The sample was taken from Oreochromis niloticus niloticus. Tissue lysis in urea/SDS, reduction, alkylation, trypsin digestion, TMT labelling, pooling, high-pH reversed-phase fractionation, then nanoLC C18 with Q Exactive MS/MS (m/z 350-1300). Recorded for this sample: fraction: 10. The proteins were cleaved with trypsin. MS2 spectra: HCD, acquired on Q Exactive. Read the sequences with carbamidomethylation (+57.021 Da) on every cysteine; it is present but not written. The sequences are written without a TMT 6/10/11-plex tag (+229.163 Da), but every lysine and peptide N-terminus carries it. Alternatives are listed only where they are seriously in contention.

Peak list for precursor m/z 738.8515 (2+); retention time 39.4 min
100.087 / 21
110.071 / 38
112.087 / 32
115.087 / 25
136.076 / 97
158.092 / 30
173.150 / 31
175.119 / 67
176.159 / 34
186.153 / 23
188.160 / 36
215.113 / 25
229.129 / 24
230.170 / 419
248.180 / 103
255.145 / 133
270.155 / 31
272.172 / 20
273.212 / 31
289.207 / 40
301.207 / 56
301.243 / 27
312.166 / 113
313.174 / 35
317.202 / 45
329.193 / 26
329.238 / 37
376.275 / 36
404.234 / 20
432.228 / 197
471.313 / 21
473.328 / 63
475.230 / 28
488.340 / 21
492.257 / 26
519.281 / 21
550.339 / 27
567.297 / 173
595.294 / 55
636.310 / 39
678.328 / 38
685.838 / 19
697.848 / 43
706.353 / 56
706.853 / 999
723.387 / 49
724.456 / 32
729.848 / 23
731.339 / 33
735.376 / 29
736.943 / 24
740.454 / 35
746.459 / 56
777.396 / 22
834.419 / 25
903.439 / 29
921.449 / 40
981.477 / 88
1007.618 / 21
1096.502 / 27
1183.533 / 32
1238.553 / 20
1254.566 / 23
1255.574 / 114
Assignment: SDYM[+15.9949]VGSYGPR
Posterior probability: 0.99
Runners-up: none
Modified residues: oxidation on M4
Precursor mass error: -2.2 ppm
Protein match: Rho GDP-dissociation inhibitor 1 (ARHGDIA, A0A669ESU4)
Precursor neutral mass: 1475.688 Da
Stretches of unproven order: G6-S7
Explained peaks: 706.853 is precursor-CH4SO^2 | 230.170 is cleaved tag | 432.228 is b2 | 567.297 is a3 | 255.145 is y2-NH3 | 312.166 is y3-NH3 | 136.076 is imm Y | 981.477 is y9-CH4SO | 175.119 is y1 | 595.294 is b3 | 317.202 is b1 | 289.207 is a1 | 921.449 is b7-CH4SO | 636.310 is y6 | 678.328 is b4-CH4SO | 112.087 is imm R-NH3 | 158.092 is y1-NH3 | 735.376 is y7 | 475.230 is y4-NH3 | 1096.502 is y10-CH4SO | 492.257 is y4 | 329.193 is y3 | 834.419 is b6-CH4SO | 729.848 is precursor-H2O^2 | 777.396 is b5-CH4SO | 272.172 is y2 | 404.234 is a2